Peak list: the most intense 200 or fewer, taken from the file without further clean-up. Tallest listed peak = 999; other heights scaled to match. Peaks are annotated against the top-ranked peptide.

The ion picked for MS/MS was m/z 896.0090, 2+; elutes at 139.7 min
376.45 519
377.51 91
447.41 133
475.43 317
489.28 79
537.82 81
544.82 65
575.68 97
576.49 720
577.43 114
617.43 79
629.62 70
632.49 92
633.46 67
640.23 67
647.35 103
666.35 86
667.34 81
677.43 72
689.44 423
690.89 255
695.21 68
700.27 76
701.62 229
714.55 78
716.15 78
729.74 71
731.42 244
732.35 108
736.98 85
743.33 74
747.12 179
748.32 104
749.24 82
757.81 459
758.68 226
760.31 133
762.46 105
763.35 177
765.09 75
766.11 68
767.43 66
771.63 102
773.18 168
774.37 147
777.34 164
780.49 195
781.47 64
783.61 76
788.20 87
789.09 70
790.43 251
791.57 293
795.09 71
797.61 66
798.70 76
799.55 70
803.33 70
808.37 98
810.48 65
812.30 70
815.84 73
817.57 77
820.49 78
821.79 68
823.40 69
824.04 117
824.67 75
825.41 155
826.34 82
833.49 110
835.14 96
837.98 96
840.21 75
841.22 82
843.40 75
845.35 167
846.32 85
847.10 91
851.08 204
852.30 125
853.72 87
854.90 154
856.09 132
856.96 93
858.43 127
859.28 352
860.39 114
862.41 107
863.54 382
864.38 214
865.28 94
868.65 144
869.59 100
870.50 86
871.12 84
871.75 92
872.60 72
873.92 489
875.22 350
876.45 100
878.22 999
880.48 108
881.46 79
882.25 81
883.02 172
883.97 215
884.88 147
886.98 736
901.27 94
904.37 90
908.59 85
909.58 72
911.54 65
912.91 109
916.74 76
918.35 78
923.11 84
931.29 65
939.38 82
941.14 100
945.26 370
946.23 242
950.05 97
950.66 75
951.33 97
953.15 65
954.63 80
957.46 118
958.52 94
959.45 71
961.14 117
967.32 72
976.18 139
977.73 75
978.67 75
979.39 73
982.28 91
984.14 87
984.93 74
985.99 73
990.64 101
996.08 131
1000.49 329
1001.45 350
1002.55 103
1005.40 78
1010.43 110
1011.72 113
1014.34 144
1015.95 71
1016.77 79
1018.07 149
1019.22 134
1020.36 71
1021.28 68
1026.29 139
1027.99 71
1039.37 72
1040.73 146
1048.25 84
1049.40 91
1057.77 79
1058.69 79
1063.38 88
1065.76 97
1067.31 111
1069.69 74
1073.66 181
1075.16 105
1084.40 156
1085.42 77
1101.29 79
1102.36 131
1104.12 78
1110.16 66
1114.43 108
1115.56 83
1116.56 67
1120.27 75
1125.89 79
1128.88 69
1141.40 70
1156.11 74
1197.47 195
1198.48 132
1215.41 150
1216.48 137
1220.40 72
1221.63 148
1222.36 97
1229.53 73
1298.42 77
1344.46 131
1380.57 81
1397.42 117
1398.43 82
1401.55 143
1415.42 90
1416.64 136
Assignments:
  376.45 y1
  377.51 y1 isotope
  447.41 b4
  475.43 y2
  576.49 y3
  577.43 y3 isotope
  677.43 b6
  689.44 y4
  757.81 y12++
  790.43 y5
  886.98 precursor-H2O++
  1000.49 y7
  1001.45 b9
  1002.55 b9 isotope
Top candidate: IYIGDDNPLTLTVK(+229.16), probability 0.99
Mods: a TMT 6/10/11-plex tag on K14
Calculated monoisotopic mass: 1790.0029 Da
Intensity explained: 18%
Precursor neutral mass: 1790.003 Da

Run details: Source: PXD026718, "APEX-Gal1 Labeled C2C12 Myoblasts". The sample derives from Mus musculus. Conditions of this sample: strain: C2C12; material: myoblast cells; treatment: APEX-galectin-1 proximity labeling; extract: streptavidin enrichment of biotinylated proteins. The protein sample was treated with trypsin for digestion. Mass spectrometer: Orbitrap Fusion. Fragmentation method: CID. Fragment masses are of low resolution, good to about 0.5 m/z.